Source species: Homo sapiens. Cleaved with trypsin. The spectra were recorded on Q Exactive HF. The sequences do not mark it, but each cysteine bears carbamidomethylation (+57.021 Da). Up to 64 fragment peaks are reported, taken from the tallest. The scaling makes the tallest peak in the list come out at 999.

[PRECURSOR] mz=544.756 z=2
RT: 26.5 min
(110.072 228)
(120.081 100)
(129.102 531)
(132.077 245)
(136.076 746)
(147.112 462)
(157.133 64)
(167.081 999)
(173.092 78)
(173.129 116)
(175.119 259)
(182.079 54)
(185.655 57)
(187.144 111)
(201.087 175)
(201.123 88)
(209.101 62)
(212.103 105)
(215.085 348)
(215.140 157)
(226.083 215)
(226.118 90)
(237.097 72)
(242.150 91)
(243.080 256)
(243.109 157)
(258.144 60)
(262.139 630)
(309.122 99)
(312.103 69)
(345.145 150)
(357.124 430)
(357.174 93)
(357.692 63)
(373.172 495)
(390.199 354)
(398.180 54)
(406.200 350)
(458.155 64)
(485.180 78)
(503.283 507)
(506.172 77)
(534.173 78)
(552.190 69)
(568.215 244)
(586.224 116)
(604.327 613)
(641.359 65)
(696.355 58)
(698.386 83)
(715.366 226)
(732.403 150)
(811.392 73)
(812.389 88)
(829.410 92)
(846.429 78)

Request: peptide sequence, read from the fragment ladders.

The neutral mass is 1087.497 Da for the 2+ precursor at m/z 544.756.

The y series goes from the C-terminus, and its starting value is water plus a proton (19.018):
y1 147.112: +128.094 = K
y2 262.139: +115.027 = D
y3 390.199: +128.060 = Q
y4 503.283: +113.084 = L/I
y5 604.327: +101.044 = T
y7 846.429: +242.102 = a gap consistent with N + Q
How far from the last y ion to MH+? 242.08 = an open gap

b series, N-terminal residue first, counted from a proton (1.007):
b? 243.080: +242.073 = an open gap
b? 357.124: +114.044 = N
b? 485.180: +128.056 = Q
b? 586.224: +101.044 = T

Sequence with mass gaps: [gap 242.073]NQTLQDK. L is written for L/I.

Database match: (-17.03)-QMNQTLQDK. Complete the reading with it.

Gap 242.073 -> (-17.03)-QM (242.073)
Total: 1087.497 Da calculated, 1087.497 Da from the precursor.

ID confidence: secure, 99%
Peak labels:
129.102  y1-H2O
147.112  y1
187.144  int(TL-CO)
215.085  a2
215.140  int(TL)
242.150  int(LQ)
243.080  b2
243.109  int(NQ)
262.139  y2
357.124  b3
357.174  int(LQD)
357.692  y6-H2O++
373.172  y3-NH3
390.199  y3
485.180  b4
503.283  y4
568.215  b5-H2O
586.224  b5
604.327  y5
715.366  y6-NH3
829.410  y7-NH3
846.429  y7